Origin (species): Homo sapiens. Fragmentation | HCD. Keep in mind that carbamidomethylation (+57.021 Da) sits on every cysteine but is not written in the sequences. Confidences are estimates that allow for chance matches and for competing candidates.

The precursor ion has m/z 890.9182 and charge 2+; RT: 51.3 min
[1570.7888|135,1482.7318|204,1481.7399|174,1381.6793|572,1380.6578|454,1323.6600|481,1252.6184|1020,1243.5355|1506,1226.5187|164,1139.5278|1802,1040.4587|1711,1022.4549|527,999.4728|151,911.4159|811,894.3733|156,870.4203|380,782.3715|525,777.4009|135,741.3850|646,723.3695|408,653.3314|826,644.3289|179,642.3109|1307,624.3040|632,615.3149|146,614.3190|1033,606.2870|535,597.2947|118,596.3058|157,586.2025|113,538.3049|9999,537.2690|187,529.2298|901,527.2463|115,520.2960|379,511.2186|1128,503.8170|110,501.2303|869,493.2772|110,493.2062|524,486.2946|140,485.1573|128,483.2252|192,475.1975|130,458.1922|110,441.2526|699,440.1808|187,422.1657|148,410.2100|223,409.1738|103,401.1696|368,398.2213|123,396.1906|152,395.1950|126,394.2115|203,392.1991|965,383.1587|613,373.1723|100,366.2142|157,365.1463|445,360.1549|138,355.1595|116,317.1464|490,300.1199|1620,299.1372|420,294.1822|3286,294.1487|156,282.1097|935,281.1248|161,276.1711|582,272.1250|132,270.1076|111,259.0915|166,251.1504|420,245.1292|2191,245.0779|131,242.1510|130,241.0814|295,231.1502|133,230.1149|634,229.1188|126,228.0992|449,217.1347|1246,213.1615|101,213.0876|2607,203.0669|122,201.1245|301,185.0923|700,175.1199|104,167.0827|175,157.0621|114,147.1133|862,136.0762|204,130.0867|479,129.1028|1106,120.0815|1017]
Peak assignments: y1+ 147.11, y2+ 294.18, y3+ 441.25, y4+ 538.30, y5+ 653.33, y6+ 782.37, y7+ 911.42, y8+ 1040.46, y9+ 1139.53, y10+ 1252.62, y11+ 1323.66, y12+ 1380.66, y13+ 1481.74, b2+ 213.09, b3+ 300.12, b4+ 401.17, b5+ 458.19, b6+ 529.23, b7+ 642.31, b8+ 741.39, b9+ 870.42, b10+ 999.47, b12+ 1243.54, y1-H2O+ 129.10, y1-NH3+ 130.09, y2-H2O+ 276.17, y4-H2O+ 520.30, y7-NH3+ 894.37, y8-H2O+ 1022.45, b3-H2O+ 282.11, b4-H2O+ 383.16, b5-H2O+ 440.18, b6-H2O+ 511.22, b7-H2O+ 624.30, b8-H2O+ 723.37, a2+ 185.09, a3+ 272.13, a4+ 373.17, a6+ 501.23, a7+ 614.32, int(VE-CO) 201.12, int(DS) 203.07, int(LV) 213.16, int(PF-CO) 217.13, int(VE) 229.12, int(TGA) 230.11, int(EE-H2O) 241.08, int(GAL) 242.15, int(ED) 245.08, int(PF) 245.13, int(EE) 259.09, int(STGA) 317.15, int(DPF) 360.15, int(PFF) 392.20, immonium F 120.08, y13+ iso1 1482.73
Rank 1: PDSTGALVEEEDPFFK [very high, 99%]
Matched intensity: 86% | Stretches of unproven order: P1-D2